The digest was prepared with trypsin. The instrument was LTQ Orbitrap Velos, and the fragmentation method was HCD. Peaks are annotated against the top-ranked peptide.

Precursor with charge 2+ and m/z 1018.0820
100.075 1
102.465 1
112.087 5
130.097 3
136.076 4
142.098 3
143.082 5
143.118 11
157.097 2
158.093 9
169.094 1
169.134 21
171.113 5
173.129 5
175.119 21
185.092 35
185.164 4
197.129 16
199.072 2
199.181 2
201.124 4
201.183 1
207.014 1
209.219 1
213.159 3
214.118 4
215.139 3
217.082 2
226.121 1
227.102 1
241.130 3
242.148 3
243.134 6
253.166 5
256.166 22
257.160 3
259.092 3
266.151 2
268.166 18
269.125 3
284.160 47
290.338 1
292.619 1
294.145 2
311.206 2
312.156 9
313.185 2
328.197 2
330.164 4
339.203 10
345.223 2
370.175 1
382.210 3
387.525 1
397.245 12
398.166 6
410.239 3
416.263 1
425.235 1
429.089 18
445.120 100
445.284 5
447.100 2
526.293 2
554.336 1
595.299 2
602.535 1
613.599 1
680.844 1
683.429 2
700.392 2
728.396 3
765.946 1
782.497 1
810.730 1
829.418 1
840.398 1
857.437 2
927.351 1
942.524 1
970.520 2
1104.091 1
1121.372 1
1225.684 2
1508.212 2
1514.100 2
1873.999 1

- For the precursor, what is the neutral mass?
  Take the m/z, subtract 1.00728, multiply what remains by 2, and you get 2034.149 Da.

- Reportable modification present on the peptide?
  Yes, acetylation on the N-terminus.

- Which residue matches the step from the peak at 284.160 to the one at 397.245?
  A difference of 113.085 is observed; it matches leucine or isoleucine (L/I), residue mass 113.084.

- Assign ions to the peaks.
  b(3) (284.16); b(2) (185.09); a(3) (256.17); y(1) (175.12); internal PVA (268.17); b(4) (397.25); internal PVAA (339.20); internal LES-H2O (312.16); y(1)-NH3 (158.09); imm(R-NH3) (112.09); internal AAA (214.12); internal LES (330.16); internal PVAAA (410.24); y(2)-NH3 (257.16); internal VAA (242.15); internal VAAA (313.19); y(7) (683.43); a(2) (157.10); b(6)-H2O (595.30); y(3) (345.22); b(5) (526.29); y(3)-NH3 (328.20); b(3)-H2O (266.15); internal EVPV (425.24); y(8) (782.50); y(4) (416.26)

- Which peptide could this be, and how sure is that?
  #1 [Acetyl]-AAVLESLLREEVPVAAAVR, probability 99%

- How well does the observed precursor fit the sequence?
  The error is +1.0 ppm, given a calculated m/z of 1018.0809.

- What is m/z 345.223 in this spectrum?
  Peak at m/z 345.223, assigned y(3): the last 3 residues (AVR), charge 1+.